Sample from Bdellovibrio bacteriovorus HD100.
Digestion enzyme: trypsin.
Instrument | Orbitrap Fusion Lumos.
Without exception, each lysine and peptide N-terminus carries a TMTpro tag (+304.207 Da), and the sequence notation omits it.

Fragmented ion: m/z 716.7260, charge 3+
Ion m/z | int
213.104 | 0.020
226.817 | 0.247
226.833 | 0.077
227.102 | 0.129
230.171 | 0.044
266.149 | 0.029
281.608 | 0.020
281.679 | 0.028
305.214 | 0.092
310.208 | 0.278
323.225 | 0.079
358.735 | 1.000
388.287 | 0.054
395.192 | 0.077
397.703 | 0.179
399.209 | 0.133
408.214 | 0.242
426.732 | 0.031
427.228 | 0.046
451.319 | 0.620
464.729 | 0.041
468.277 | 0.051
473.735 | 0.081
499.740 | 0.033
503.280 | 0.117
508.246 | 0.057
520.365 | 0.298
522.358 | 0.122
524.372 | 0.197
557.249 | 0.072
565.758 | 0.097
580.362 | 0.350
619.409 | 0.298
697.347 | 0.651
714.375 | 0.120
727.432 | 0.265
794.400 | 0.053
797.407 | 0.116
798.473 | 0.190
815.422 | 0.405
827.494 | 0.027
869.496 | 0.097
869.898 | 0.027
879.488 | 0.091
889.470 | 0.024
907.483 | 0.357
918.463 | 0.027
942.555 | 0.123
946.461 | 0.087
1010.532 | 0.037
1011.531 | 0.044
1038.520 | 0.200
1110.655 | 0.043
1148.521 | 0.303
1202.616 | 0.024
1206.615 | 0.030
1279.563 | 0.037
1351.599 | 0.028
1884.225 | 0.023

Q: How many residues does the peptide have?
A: Residues: 14.

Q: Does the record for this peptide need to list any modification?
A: Nope.

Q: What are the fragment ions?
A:
| m/z | ion |
|---|---|
| 227.10 | internal PE |
| 266.15 | internal PAP |
| 305.21 | tag ion |
| 310.21 | y3++ |
| 358.74 | y4++ |
| 395.19 | internal PAPE |
| 451.32 | y1 |
| 468.28 | b1 |
| 522.36 | y2 |
| 619.41 | y3 |
| 697.35 | b3 |
| 794.40 | b4 |
| 827.49 | y5-H2O |
| 879.49 | a5 |
| 889.47 | b5-H2O |
| 907.48 | b5 |
| 942.56 | y6 |
| 1010.53 | a6 |
| 1011.53 | a6 13C |
| 1038.52 | b6 |
| 1110.66 | y8 |
| 1206.62 | b8 |

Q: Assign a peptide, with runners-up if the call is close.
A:
* YNDPLMPAPEPPAK: secure